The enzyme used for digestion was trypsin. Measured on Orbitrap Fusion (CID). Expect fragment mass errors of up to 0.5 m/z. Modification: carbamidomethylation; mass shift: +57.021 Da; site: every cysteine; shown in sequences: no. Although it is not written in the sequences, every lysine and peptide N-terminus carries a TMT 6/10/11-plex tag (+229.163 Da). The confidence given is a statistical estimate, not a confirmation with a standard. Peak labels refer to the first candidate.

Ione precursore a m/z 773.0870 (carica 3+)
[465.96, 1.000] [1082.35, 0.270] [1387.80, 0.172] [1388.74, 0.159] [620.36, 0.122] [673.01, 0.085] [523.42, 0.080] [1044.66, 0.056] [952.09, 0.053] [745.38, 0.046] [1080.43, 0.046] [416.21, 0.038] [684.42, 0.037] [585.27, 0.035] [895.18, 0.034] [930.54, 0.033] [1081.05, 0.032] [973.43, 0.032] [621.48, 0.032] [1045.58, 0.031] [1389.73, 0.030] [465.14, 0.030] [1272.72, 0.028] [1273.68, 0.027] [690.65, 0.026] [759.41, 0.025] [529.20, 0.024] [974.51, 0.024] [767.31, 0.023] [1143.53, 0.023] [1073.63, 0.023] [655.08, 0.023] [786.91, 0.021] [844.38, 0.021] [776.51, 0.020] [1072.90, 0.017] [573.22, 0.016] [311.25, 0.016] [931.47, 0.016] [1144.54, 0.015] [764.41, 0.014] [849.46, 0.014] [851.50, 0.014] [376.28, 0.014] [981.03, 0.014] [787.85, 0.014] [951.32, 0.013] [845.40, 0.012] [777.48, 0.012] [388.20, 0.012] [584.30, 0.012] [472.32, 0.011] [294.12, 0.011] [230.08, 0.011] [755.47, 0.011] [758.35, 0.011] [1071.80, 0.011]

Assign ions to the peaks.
{"376.28": "y1 +K", "620.36": "y3 +PF", "776.51": "y4 +R", "930.54": "y6 +GP", "465.96": "y6++", "673.01": "y10++", "786.91": "y12++ +VE", "895.18": "y14++ +SE", "416.21": "b2 +GE", "529.20": "b3 +I", "745.38": "b5 +SE", "844.38": "b6 +V", "973.43": "b7 +E", "1044.66": "b8 +A", "1143.53": "b9 +V", "1272.72": "b10 +E", "1387.80": "b11 +D", "759.41": "y4-NH3", "523.42": "y2 or y7++", "767.31": "p-H2O+++", "621.48": "y3 isotope", "777.48": "y4 isotope", "845.40": "b6 isotope", "931.47": "y6 isotope", "974.51": "b7 isotope", "1144.54": "b9 isotope", "1388.74": "b11 isotope"}

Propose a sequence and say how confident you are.
  GEISEVEAVEDGPRPFK [99%]

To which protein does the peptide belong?
60S ribosomal protein L5 (PAPYR_5505, A0ABQ8UHN3), residues 287 to 303.

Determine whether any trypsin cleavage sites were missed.
Zero missed sites.

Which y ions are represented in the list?
y1, y3, y4, y6, y10, y12 and y14.